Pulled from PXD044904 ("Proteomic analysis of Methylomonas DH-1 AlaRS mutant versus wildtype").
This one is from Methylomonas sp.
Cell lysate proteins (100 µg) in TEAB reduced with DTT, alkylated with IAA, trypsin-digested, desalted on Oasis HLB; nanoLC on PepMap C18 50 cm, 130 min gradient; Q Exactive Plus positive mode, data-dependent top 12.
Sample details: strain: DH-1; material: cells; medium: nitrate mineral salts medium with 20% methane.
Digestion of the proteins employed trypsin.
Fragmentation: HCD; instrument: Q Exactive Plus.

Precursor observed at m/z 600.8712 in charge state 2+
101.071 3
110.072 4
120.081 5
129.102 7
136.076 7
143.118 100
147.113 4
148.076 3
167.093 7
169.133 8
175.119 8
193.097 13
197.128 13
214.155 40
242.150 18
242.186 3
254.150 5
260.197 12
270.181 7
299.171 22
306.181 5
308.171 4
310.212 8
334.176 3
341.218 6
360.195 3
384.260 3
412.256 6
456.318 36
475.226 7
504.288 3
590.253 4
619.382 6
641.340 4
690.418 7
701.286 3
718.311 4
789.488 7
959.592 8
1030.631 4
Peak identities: {"129.102": "y1-H2O", "136.076": "imm Y", "143.118": "a1", "147.113": "y1", "169.133": "internal-PV-CO", "197.128": "internal-PV", "214.155": "a2", "242.150": "b2", "242.186": "y2-H2O", "260.197": "y2", "270.181": "internal-GLV", "299.171": "b3", "310.212": "internal-PVL", "334.176": "internal-VAY", "341.218": "internal-AGLV", "360.195": "internal-YPV", "384.260": "a4", "412.256": "b4", "456.318": "y4", "619.382": "y5", "690.418": "y6", "789.488": "y7", "959.592": "y9", "1030.631": "y10"}
Interpretation: [+57.0215]-LAGLVAYPVLK (fairly high, 90%)
Precursor error: +0.0 ppm; Bonds covered: 9 of 10; From protein: Phosphate acyltransferase (plsX, A0AA91I493); Neutral mass: 1199.728 Da